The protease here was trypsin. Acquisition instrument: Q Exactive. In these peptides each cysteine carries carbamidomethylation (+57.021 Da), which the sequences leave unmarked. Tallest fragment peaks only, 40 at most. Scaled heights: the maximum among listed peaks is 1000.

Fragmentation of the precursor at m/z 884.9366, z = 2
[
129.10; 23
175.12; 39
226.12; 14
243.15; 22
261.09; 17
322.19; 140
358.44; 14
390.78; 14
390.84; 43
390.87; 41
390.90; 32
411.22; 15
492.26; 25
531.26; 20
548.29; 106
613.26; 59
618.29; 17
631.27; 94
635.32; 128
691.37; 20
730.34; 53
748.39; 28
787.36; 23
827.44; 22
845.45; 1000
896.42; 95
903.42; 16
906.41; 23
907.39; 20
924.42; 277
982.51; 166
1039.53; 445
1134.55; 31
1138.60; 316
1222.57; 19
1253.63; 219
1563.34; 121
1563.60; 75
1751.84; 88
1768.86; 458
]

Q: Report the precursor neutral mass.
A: 1767.859 Da, the result of (m/z minus 1.00728) times 2.

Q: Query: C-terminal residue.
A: Arginine, symbol R.

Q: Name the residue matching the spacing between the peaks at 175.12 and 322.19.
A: Between the peaks lies a gap of 147.07, matching phenylalanine (F), for which the residue mass is 147.07.

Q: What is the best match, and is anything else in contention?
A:
  SGENKDVGHPISPEFR: near certain, 99%

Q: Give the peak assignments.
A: 175.12: y1 | 243.15: int NK | 322.19: y2 | 531.26: y4-NH3 | 548.29: y4 | 613.26: b6-H2O | 618.29: y5-NH3 | 631.27: b6 | 635.32: y5 | 691.37: y12²⁺ | 730.34: b7 | 787.36: b8 | 827.44: y7-H2O | 845.45: y7 | 896.42: a9 | 906.41: b9-H2O | 907.39: b9-NH3 | 924.42: b9 | 982.51: y8 | 1039.53: y9 | 1134.55: b11 | 1138.60: y10 | 1253.63: y11 | 1768.86: prec